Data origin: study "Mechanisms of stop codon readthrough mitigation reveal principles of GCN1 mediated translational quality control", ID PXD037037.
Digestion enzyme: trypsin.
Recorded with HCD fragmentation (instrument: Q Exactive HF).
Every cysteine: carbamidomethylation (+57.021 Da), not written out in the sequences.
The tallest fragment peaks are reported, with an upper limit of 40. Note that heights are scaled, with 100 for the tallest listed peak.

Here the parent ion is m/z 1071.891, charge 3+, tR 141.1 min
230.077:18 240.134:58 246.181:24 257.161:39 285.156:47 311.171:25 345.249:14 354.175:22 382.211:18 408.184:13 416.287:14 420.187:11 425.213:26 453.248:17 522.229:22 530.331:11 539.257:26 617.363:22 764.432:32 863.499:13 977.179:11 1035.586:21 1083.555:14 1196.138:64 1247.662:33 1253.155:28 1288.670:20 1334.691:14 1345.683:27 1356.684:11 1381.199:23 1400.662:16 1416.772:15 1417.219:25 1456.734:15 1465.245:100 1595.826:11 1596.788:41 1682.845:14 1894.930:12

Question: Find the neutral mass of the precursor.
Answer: Using (m/z − 1.00728) × 3, the mass is 3212.651 Da.

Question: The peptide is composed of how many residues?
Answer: Peptide length = 32 residues.

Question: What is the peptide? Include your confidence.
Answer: AAAAPAANANPEELRLTFASPDTAVFSNAVVK
Chance of being right: 99%

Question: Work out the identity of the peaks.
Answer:
y28++	1465.245
y22++	1196.138
internal-AAP	240.134
b4	285.156
a4	257.161
y12	1247.662
y7	764.432
y23++	1253.155
y25++	1345.683
internal-PAANA	425.213
internal-PAANAN	539.257
internal-AAAP	311.171
y2	246.181
y26++	1381.199
internal-PAAN	354.175
y6	617.363
y10	1035.586
y24++	1288.670
b5	382.211
b6	453.248
y28-NH3++	1456.734
y3	345.249
y13	1334.691
y4	416.287
y8	863.499
internal-FSNA	420.187
y5	530.331

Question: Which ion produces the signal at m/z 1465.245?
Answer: Peak m/z 1465.245 -> y28++: the last 28 residues (PAANANPEELRLTFASPDTAVFSNAVVK), charge 2+.